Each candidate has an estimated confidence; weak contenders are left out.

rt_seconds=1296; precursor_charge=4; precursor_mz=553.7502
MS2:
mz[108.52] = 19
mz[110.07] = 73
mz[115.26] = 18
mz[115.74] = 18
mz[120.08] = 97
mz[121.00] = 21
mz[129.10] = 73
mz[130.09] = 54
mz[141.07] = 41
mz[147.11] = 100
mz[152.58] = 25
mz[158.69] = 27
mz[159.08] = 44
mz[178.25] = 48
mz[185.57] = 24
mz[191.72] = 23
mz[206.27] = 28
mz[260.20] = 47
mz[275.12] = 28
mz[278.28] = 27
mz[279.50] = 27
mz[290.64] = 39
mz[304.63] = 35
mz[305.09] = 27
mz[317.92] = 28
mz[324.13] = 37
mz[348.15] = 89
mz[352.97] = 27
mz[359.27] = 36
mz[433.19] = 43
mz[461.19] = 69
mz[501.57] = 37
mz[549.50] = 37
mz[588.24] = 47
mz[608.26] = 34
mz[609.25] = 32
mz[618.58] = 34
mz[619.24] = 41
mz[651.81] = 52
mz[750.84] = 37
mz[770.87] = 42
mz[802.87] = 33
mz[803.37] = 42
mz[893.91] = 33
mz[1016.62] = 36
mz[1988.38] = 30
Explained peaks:
147.11,y1
260.20,y2
359.27,y3
651.81,y10^2
802.87,y13^2
324.13,b3
461.19,b4
608.26,b5
304.63,b5^2
348.15,b6^2
275.12,b7^3
618.58,b15^3
129.10,y1-H2O
130.09,y1-NH3
750.84,y12-NH3^2
770.87,y13-CH4SO^2
159.08,a2
433.19,a4
549.50,p-NH3^4
110.07,imm. H
120.08,imm. F
803.37,y13^2 13C
Sequence: GEHHFSQSMNNHYM(ox)HVIK
Confidence: 0.55
Other candidates: GEHHFSQSM(ox)NNHYMHVIK (0.45)
Observed mass: 2210.972 Da

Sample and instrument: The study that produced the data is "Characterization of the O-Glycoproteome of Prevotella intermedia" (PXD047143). Organism of origin: Prevotella intermedia ATCC 25611 = DSM 20706. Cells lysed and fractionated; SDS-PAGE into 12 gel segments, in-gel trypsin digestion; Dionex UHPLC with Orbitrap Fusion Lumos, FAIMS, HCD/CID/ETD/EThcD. Experimental condition: strain: ATCC 25611. Enzymatic digestion was performed using trypsin. The instrument was Orbitrap Fusion Lumos.